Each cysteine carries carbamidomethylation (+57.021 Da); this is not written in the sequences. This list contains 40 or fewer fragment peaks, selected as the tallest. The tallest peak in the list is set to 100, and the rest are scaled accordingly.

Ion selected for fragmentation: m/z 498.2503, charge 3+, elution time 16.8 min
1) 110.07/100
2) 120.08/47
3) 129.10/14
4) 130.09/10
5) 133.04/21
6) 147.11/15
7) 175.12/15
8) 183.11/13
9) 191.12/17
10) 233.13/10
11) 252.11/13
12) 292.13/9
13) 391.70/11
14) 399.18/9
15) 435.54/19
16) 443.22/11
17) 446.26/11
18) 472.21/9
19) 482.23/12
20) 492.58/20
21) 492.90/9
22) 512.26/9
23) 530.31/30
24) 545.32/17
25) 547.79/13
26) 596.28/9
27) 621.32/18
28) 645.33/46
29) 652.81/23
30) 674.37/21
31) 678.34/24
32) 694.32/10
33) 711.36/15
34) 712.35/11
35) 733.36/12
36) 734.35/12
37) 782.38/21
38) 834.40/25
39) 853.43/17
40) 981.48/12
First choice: HNFLQAHN(+0.98)GQGLR (0.99)
Formula: C64H97N23O19 | Precursor error: -2.7 ppm | Bond coverage: 9 of 12 | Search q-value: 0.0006 | Source protein: Tyrosine-protein phosphatase non-receptor type 23 (PTPN23, Q9H3S7) | Location: 1603-1615 | Taxon: Homo sapiens
Peak identities:
ion	m/z
imm(H)	110.07
imm(F)	120.08
y1	175.12
b2	252.11
y7^2+	391.70
b3	399.18
b8^2+	482.23
precursor-17^3+	492.58
b4	512.26
y5	530.31
y10^2+	547.79
y11^2+	621.32
y6	645.33
y12^2+	678.34
b6-17	694.32
b6	711.36
y7	782.38
y8	853.43
y9	981.48

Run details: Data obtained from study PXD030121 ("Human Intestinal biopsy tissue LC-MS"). Species: Homo sapiens. Experimental condition: material: colon biopsy tissue; clinical group: severe ulcerative colitis; treatment: none (no infliximab history). The protease used was trypsin. The spectra come from Orbitrap Exploris 480, and fragmentation was by HCD.